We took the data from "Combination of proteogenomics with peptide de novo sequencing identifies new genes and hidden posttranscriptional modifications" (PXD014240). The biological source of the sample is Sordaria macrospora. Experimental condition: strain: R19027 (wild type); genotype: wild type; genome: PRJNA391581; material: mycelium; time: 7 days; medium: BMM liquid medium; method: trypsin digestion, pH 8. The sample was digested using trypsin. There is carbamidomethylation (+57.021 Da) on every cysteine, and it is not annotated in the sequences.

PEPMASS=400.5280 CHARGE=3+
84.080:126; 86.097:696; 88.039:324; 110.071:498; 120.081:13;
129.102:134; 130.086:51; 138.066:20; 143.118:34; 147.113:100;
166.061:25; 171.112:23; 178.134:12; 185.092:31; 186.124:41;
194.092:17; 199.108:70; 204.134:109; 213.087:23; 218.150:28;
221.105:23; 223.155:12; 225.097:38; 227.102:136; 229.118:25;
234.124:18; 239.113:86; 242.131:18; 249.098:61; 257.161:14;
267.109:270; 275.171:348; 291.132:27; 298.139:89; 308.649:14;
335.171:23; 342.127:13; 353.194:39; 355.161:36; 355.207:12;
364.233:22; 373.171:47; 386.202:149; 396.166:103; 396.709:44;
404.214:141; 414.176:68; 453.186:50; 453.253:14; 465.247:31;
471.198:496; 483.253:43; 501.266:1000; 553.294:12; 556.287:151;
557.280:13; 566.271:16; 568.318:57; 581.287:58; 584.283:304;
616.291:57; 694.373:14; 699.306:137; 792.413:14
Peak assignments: y1 147.113, y2 204.134, y3 275.171, y4 404.214, y5 501.266, y6 616.291, y6++ 308.649, b2 267.109, b3 414.176, b4 471.198, b5 584.283, b6 699.306, y1-H2O 129.102, y1-NH3 130.086, y2-H2O 186.124, y3-H2O 257.161, y4-H2O 386.202, y5-H2O 483.253, y5-H2O++ 242.131, b2-H2O 249.098, b3-H2O 396.166, b4-H2O 453.186, b5-H2O 566.271, a2 239.113, a5 556.287, internal GL-CO 143.118, internal GL 171.112, internal DP-CO 185.092, internal PE-CO 199.108, internal DP 213.087, internal PE 227.102, internal LD 229.118, internal PEA 298.139, internal DPE 342.127, internal PEAG 355.161, immonium K-NH3 84.080, immonium L/I 86.097, immonium D 88.039, immonium H 110.071, immonium F 120.081
Peptide candidates:
1. HEFGLDPEAGK (near certain)
Mods: none | Elemental formula: C53H78N14O18 | Theoretical neutral mass: 1198.5619 Da | Mass error: +0.3 ppm | Backbone bonds with an ion: 9 of 10 | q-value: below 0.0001 | Protein match: Exo-1,4-beta-D-glucosaminidase (SMACR_05835, A0A8S8ZJT7) | Taxon: Sordaria macrospora | Precursor neutral mass: 1198.562 Da | Residues whose order the peaks leave open: H1-E2
Apparently also in the isolation window: LHLCGLISHGGVHAK, charge 4, m/z 400.47; its peaks: y2 218.150, y3 355.207, b3 364.233, y6 568.318, b5 581.287, b6 694.373, y8 792.413